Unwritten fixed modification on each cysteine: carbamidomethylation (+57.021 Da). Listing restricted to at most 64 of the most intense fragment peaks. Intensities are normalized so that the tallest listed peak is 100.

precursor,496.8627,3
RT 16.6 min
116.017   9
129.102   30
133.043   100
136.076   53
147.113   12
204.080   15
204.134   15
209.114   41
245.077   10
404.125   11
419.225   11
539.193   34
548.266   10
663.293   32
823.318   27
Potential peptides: {"CADGYVCDESQGK": 0.99}
Modified residues: only the fixed ones | Chemical formula: C58H89N17O25S2 | Precursor mass error: +0.4 ppm | Intensity explained: 79% | Backbone bonds with an ion: 7 of 12 | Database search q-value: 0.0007 | Order not shown by the fragments: C1-G4, Y5-V6, S10-Q11
Peak annotations: 147.11 y1; 204.13 y2; 419.23 y4; 548.27 y5; 663.29 y6; 823.32 y7; 404.13 b4; 129.10 y1-H2O; 133.04 a1; 204.08 a2; 245.08 DE internal; 136.08 Y immonium

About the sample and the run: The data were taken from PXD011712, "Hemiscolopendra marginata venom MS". This sample is of Hemiscolopendra marginata origin. Recorded for this sample: material: whole venom; treatment: spiked with E. coli protein standards. Proteins were cut into peptides with trypsin. Data were collected on Q Exactive.